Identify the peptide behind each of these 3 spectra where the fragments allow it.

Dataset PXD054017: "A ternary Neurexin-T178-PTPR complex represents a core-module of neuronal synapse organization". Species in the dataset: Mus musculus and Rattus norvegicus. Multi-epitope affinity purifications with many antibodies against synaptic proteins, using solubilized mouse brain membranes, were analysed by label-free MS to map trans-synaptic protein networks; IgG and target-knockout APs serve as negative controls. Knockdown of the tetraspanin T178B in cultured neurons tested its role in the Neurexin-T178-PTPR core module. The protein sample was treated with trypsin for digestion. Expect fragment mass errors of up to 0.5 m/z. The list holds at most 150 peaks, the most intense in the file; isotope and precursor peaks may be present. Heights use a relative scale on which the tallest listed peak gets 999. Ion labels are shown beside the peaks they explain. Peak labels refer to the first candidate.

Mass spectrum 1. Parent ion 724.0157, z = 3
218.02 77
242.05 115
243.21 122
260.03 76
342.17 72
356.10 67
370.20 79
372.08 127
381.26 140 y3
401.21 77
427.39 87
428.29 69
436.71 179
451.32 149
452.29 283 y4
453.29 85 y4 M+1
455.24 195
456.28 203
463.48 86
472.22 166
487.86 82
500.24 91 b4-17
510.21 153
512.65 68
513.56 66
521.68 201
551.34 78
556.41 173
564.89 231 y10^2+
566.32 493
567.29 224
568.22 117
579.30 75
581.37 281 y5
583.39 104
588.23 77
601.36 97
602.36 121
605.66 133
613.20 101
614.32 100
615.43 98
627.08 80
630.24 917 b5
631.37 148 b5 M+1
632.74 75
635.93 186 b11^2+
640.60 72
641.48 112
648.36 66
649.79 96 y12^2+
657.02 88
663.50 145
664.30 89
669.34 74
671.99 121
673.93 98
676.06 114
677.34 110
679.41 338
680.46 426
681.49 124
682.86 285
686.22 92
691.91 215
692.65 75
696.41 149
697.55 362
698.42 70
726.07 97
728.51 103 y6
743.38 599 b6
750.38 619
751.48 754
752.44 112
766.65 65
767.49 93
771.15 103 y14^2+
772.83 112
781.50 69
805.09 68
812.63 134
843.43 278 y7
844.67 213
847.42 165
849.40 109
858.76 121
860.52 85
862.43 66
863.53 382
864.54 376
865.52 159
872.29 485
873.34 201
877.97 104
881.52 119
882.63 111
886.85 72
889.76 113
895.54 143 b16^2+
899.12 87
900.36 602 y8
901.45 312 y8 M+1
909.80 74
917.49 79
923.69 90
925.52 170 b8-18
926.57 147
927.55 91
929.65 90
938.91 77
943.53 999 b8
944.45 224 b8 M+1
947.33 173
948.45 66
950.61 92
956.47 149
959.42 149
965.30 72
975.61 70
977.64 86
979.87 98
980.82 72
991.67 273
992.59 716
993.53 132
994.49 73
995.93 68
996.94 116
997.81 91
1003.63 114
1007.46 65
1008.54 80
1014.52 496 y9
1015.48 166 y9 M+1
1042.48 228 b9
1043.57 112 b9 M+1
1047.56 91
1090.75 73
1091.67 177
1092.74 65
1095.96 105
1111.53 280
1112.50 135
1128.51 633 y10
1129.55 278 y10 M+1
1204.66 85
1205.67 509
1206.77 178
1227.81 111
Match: TTE[+57.0215]QLIEAVNNGDFEAYAK
Assignment confidence: 0.40
Other contenders: [+57.0215]-TTEQLIEAVNNGDFEAYAK 0.20
The doubt is over which residue is modified.

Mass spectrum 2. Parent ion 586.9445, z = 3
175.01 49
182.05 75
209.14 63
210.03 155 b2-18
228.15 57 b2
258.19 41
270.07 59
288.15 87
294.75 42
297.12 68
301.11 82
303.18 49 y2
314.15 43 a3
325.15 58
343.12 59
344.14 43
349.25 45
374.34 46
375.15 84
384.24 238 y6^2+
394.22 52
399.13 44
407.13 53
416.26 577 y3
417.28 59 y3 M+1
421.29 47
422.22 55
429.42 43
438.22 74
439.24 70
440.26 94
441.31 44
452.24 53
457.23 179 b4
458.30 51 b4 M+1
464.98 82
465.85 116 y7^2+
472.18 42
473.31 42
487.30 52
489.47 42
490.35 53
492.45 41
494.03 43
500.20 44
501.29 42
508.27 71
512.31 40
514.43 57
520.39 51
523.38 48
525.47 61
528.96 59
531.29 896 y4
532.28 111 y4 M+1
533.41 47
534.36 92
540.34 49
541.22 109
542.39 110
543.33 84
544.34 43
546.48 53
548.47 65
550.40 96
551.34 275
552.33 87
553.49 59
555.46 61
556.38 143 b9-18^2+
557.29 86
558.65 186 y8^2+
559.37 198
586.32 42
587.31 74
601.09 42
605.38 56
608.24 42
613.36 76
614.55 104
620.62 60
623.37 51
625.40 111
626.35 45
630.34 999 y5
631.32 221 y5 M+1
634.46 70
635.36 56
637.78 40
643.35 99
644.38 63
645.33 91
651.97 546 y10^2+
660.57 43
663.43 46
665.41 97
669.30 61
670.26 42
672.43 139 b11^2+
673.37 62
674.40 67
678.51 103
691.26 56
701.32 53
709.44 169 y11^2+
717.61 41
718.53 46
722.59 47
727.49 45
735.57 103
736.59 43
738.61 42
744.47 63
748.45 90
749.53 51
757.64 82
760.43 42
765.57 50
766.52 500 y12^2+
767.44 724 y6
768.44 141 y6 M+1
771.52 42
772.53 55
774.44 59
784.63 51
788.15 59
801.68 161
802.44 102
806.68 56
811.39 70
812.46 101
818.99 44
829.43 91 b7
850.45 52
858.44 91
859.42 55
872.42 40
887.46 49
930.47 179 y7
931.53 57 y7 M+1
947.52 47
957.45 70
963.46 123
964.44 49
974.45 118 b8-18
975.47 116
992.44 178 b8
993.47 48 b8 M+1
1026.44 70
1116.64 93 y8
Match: [+27.9949]-KANDGEWYHVDIQR
Assignment confidence: 0.80
Other contenders: K[+27.9949]ANDGEWYHVDIQR 0.10
The doubt is over which residue is modified.

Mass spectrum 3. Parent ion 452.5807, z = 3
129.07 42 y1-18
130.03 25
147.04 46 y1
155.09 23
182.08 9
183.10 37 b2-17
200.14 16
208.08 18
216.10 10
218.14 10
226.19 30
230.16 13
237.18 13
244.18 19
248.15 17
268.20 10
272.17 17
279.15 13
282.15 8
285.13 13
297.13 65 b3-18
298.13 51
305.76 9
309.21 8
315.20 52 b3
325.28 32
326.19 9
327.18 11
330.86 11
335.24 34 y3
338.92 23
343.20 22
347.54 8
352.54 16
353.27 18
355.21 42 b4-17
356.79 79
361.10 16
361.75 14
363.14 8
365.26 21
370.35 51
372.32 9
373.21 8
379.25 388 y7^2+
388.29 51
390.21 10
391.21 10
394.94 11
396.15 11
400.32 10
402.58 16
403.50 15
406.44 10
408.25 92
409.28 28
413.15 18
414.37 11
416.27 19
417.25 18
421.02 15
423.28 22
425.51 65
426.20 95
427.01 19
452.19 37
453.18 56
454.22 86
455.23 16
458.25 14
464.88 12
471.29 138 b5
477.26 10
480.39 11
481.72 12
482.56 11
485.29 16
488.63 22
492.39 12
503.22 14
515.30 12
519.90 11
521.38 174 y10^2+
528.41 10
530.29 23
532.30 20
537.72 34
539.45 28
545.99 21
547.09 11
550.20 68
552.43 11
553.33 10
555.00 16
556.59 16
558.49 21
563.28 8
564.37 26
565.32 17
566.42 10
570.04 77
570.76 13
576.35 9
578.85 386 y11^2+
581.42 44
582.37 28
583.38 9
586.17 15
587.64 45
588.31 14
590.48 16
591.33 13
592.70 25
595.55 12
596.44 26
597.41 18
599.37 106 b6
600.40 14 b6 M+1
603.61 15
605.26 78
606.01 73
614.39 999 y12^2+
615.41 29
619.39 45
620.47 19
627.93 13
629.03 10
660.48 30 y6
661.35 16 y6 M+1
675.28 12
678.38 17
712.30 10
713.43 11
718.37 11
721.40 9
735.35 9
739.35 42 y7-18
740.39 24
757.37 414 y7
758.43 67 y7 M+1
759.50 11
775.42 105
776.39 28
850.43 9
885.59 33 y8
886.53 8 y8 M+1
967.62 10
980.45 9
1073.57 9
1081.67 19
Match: KADGVKPQT[-18.0106]NSTK
Assignment confidence: 0.35